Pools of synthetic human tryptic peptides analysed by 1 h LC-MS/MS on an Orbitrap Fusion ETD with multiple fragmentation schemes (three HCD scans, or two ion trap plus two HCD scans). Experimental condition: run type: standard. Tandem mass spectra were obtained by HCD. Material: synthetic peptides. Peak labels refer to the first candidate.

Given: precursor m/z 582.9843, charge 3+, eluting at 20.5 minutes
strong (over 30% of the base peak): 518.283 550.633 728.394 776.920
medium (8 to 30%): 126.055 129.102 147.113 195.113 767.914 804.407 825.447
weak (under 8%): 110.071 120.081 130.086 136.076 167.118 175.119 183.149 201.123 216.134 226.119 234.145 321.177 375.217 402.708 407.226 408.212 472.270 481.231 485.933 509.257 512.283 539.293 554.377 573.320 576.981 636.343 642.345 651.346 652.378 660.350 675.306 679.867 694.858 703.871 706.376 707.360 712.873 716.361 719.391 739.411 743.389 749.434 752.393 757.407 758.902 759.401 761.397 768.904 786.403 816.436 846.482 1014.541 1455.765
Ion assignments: 147.113 (y1) | 234.145 (y2) | 321.177 (y3) | 408.212 (y4) | 509.257 (y5) | 707.360 (y7) | 804.407 (y8) | 402.708 (y8^2) | 1014.541 (y10) | 636.343 (y12^2) | 679.867 (y13^2) | 1455.765 (y14) | 728.394 (y14^2) | 485.933 (y14^3) | 776.920 (y15^2) | 518.283 (y15^3) | 825.447 (y16^2) | 550.633 (y16^3) | 195.113 (b2) | 472.270 (b9^2) | 757.407 (b15^2) | 129.102 (y1-H2O) | 130.086 (y1-NH3) | 216.134 (y2-H2O) | 786.403 (y8-H2O) | 719.391 (y14-H2O^2) | 767.914 (y15-H2O^2) | 816.436 (y16-H2O^2) | 512.283 (b10-NH3^2) | 167.118 (a2) | 576.981 (p-H2O^3) | 539.293 (int. PPSTR) | 652.378 (int. PSTRPL)
Shortlist:
1) PPPPSTRPLPPTTSSSK (prob. 0.99)
PTMs: none
Molecular formula: C77H127N21O25
Calculated monoisotopic mass: 1745.9312 Da
Precursor mass error: -0.1 ppm
Matched intensity: 81%
Bonds covered: 13 of 16
Neutral mass: 1745.931 Da